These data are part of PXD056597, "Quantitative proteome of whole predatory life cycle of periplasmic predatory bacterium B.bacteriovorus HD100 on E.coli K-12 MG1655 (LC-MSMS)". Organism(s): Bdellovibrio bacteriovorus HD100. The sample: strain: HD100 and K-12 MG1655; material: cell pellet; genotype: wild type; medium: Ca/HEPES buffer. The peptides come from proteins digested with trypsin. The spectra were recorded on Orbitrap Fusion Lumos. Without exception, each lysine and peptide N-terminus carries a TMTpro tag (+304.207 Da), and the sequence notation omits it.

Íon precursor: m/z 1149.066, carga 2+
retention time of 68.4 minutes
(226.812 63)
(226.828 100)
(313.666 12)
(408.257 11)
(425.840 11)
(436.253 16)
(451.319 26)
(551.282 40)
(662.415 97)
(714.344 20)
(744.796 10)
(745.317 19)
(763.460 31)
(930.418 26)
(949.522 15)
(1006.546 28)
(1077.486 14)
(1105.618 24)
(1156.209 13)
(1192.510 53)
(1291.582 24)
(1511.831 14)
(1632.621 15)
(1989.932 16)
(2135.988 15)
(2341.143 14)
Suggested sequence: MDYSEFDVGGETPNK (high, 99%)
Formula: C88[13C]14H155N19[15N]4O34S | Matched intensity: 59% | Cleavages seen: 11 of 14 | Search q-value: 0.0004 | From protein: Outer membrane protein beta-barrel domain-containing protein (Bd1100, Q6MNX7) | Organism: Bdellovibrio bacteriovorus
Matched peaks:
(226.812 63) <unknown>
(226.828 100) <unknown>
(313.666 12) <unknown>
(408.257 11) <a1>
(425.840 11) <unknown>
(436.253 16) <b1>
(451.319 26) <y1>
(551.282 40) <b2>
(662.415 97) <y3>
(714.344 20) <b3>
(744.796 10) <unknown>
(745.317 19) <unknown>
(763.460 31) <y4>
(930.418 26) <b5>
(949.522 15) <y6>
(1006.546 28) <y7>
(1077.486 14) <b6>
(1105.618 24) <y8>
(1156.209 13) <unknown>
(1192.510 53) <b7>
(1291.582 24) <b8>
(1511.831 14) <unknown>
(1632.621 15) <unknown>
(1989.932 16) <unknown>
(2135.988 15) <unknown>
(2341.143 14) <unknown>